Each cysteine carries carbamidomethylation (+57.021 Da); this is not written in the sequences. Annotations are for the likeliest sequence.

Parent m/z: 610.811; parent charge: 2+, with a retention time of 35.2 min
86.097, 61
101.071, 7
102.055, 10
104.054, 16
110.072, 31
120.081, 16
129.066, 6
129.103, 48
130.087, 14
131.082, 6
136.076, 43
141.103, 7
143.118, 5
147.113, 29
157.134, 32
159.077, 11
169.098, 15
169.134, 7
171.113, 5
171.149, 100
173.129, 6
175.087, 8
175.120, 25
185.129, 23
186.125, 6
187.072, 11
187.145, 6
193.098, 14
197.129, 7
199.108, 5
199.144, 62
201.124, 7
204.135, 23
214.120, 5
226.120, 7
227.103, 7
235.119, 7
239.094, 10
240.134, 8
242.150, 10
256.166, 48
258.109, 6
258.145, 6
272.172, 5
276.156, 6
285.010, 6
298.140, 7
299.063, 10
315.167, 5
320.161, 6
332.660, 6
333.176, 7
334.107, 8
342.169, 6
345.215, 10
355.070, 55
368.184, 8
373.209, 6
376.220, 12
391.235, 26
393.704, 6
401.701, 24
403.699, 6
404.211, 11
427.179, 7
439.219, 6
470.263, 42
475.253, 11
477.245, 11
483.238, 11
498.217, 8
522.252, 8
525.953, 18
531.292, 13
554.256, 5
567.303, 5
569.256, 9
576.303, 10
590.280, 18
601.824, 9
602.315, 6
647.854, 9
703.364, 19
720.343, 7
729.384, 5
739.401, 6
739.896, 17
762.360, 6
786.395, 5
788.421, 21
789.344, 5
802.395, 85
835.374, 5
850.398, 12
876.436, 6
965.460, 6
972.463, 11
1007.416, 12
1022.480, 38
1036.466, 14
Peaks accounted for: 147.113 y1 | 376.220 y4 | 576.303 y6 | 802.395 y8 | 401.701 y8++ | 965.460 y9 | 483.238 y9++ | 1022.480 y10 | 199.144 b2 | 256.166 b3 | 129.103 y1-H2O | 130.087 y1-NH3 | 171.149 a2 | 298.140 int(PEA) | 320.161 int(VGY) | 498.217 int(PEAEA) | 569.256 int(PEAEAA) | 102.055 imm. E | 136.076 imm. Y
Best hit: VVGYPEAEAASK
Conf.: very high
Close rivals: n/a
Mods: none
Elemental formula: C54H85N13O19
Calculated mass: 1219.6085 Da
Explained intensity: 38%
Protein match: JmjC domain-containing protein (Esi_0142_0060, D7FK99)
Taxon: Ectocarpus siliculosus
Measured neutral mass: 1219.607 Da
Residues the ladder does not order: P5-E6, A7-E8, A9-S11
Probable co-eluting peptide: LAGEM(ox)LDAAEGK (2+, m/z 610.80): 185.129 b2 | 204.135 y2 | 242.150 b3 | 333.176 y3 | 475.253 y5 | 590.280 y6 | 703.364 y7 | 850.398 y8 | 1036.466 y10

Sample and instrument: Sample species: Ectocarpus siliculosus. The sample: strain: Ec32; material: histones from isolated nuclei; extract: acid-extracted histones, SDS-PAGE gel band, protease digest. The proteins were cleaved with trypsin. Instrument: Q Exactive HF-X, HCD.